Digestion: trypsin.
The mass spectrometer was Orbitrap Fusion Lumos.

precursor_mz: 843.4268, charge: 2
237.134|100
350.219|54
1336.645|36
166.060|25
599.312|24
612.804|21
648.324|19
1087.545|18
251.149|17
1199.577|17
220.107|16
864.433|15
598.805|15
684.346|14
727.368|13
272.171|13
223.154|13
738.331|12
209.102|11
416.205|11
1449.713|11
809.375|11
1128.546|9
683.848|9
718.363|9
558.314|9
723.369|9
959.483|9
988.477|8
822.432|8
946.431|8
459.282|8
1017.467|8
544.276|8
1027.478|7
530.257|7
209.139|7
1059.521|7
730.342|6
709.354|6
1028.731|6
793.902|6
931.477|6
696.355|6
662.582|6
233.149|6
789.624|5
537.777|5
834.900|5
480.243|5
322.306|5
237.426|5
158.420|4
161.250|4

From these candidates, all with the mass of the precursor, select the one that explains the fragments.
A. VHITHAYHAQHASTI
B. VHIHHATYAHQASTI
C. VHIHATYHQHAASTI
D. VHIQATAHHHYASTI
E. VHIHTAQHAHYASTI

Selected: C, VHIHATYHQHAASTI. b and y ion matches: 14 for A, 12 for B, 21 for C, 9 for D and 11 for E.

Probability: 0.99
Labelled peaks: 237.134 b2 | 350.219 b3 | 1336.645 y12 | 599.312 y6 | 612.804 b10(2+) | 648.324 b11(2+) | 1087.545 b9 | 251.149 internal HI | 1199.577 y11 | 864.433 y8 | 684.346 b12(2+) M+1 | 727.368 y7 | 223.154 internal HI-CO | 209.102 internal HA | 1449.713 y13 | 1128.546 y10 | 683.848 b12(2+) | 718.363 b13-H2O(2+) | 558.314 b5 | 959.483 b8 | 822.432 b7 | 544.276 b9(2+) | 1027.478 y9 | 209.139 a2 | 709.354 y7-H2O | 793.902 y14(2+) | 233.149 y2 | 834.900 prec-NH3(2+) | 480.243 b8(2+)